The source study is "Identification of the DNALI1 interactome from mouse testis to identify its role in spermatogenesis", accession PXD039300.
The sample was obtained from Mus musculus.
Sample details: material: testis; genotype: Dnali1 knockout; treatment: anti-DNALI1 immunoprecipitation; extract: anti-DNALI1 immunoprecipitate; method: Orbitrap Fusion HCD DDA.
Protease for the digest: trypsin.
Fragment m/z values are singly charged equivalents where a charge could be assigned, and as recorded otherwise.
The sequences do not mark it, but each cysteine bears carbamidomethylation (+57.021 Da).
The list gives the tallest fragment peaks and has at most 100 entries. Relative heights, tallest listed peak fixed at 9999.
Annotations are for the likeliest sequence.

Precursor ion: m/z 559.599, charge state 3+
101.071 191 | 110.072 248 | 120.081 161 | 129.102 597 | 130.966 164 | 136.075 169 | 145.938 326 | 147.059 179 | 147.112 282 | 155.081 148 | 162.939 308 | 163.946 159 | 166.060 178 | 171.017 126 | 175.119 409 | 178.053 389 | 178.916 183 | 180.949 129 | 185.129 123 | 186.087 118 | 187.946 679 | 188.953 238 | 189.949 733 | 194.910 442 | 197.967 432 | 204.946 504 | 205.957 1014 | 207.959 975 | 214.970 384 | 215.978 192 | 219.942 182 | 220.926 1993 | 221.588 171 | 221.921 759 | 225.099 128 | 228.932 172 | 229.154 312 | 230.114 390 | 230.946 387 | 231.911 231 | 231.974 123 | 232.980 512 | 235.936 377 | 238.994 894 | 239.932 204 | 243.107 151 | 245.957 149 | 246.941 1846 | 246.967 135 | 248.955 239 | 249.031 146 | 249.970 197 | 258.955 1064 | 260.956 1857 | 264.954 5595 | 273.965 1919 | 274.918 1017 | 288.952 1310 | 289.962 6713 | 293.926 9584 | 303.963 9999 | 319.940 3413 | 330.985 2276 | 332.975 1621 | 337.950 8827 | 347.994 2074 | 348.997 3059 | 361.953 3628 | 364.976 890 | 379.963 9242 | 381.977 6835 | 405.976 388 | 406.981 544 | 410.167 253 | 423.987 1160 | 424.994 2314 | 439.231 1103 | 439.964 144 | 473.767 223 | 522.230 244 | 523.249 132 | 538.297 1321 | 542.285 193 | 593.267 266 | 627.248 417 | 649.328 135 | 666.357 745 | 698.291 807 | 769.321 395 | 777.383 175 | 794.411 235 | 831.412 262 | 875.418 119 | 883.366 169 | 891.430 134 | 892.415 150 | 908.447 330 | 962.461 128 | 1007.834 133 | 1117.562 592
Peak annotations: -
Ranking: none found
Measured neutral mass: 1675.775 Da